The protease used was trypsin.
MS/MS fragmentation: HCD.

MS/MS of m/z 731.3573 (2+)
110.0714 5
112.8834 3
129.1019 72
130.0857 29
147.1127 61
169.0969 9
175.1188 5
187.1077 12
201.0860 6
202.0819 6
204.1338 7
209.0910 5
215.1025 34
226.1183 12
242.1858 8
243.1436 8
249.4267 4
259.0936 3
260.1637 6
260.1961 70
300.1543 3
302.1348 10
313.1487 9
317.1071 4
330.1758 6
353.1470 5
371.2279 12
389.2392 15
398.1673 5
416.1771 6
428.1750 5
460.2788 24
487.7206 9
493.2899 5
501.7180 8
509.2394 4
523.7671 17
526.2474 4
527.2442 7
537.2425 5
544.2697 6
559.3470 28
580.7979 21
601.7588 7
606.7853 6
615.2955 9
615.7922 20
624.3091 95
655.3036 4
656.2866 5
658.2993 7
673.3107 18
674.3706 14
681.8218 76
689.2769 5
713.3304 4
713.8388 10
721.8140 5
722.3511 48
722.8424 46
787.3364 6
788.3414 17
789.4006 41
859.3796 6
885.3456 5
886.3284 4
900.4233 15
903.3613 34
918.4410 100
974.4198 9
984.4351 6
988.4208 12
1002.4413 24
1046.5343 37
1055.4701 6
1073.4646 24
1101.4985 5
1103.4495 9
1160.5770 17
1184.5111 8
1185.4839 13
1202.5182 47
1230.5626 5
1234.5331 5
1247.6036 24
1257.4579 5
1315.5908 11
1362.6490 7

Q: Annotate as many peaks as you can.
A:
- y1, 147.1127
- y2, 260.1961
- y3, 389.2392
- y4, 460.2788
- y5, 559.3470
- y6, 674.3706
- y7, 789.4006
- y8, 918.4410
- y9, 1046.5343
- y9++, 523.7671
- y10, 1160.5770
- y10++, 580.7979
- y11, 1247.6036
- y11++, 624.3091
- y12, 1362.6490
- y12++, 681.8218
- b2, 215.1025
- b3, 302.1348
- b4, 416.1771
- b5, 544.2697
- b6, 673.3107
- b7, 788.3414
- b8, 903.3613
- b9, 1002.4413
- b9++, 501.7180
- b10, 1073.4646
- b10++, 537.2425
- b11, 1202.5182
- b11++, 601.7588
- b12, 1315.5908
- b12++, 658.2993
- y1-H2O, 129.1019
- y1-NH3, 130.0857
- y2-H2O, 242.1858
- y3-H2O, 371.2279
- y8-H2O, 900.4233
- y11-NH3, 1230.5626
- y11-H2O++, 615.2955
- y11-NH3++, 615.7922
- b4-H2O, 398.1673
- b5-NH3, 527.2442
- b6-H2O, 655.3036
- b6-NH3, 656.2866
- b8-H2O, 885.3456
- b8-NH3, 886.3284
- b9-H2O, 984.4351
- b10-H2O, 1055.4701
- b11-H2O, 1184.5111
- b11-NH3, 1185.4839
- a2, 187.1077
- precursor-H2O++, 722.3511
- precursor-NH3++, 722.8424
- internal AE, 201.0860
- internal SN, 202.0819
- internal NK, 243.1436
- internal VAE, 300.1543
- internal DSN, 317.1071
- internal SNK, 330.1758

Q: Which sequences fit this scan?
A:
#1 VDSNKEDDVAELK [0.99]

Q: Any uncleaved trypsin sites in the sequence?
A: 1, located after K5.

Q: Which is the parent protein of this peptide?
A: Rap1 GTPase-GDP dissociation stimulator 1 (Rap1gds1, E9Q912, Mus musculus), residues 278 to 290; the same sequence is also encoded elsewhere (other genes: 1).